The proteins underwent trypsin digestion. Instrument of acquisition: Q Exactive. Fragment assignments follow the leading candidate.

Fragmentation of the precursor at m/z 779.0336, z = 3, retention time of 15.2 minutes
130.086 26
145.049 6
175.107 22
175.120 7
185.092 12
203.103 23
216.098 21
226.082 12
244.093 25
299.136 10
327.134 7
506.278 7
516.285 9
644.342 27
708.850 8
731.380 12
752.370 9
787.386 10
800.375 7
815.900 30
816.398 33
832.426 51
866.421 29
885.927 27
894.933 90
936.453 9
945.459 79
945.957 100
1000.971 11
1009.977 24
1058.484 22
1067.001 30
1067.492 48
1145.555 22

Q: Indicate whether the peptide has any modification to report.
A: Modifications to report: none.

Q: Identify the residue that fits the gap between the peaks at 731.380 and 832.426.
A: The spacing comes out at 101.046. That corresponds to threonine (T), residue mass 101.048.

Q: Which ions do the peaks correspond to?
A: 175.12 y1 +R | 516.29 y5 | 644.34 y7 +GA | 731.38 y8 +S | 832.43 y9 +T | 1145.56 y12 +PTD | 787.39 y16^2 | 815.90 y17^2 +G | 866.42 y18^2 +T | 894.93 y19^2 +G | 945.46 y20^2 +T | 1009.98 y21^2 +E | 1067.00 y22^2 +N | 203.10 b2 +TT | 885.93 y19-18^2 | 936.45 y20-18^2 | 1000.97 y21-18^2 | 185.09 b2-18 | 299.14 b3-18 | 1058.48 b11-18 | 175.11 a2 | 216.10 int TN | 226.08 int NE-18 | 244.09 int NE | 816.40 y17^2 13C | 945.96 y20^2 13C

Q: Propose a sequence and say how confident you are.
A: TTNETGTGASRNPTDTSGAGANVR
Posterior probability: 99%
Alternative assignments: none

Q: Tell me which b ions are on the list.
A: b2.

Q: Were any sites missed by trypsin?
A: Count: 1. Location: after R11.

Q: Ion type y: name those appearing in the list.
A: y1, y5, y7, y8, y9, y12, y16, y17, y18, y19, y20, y21 and y22.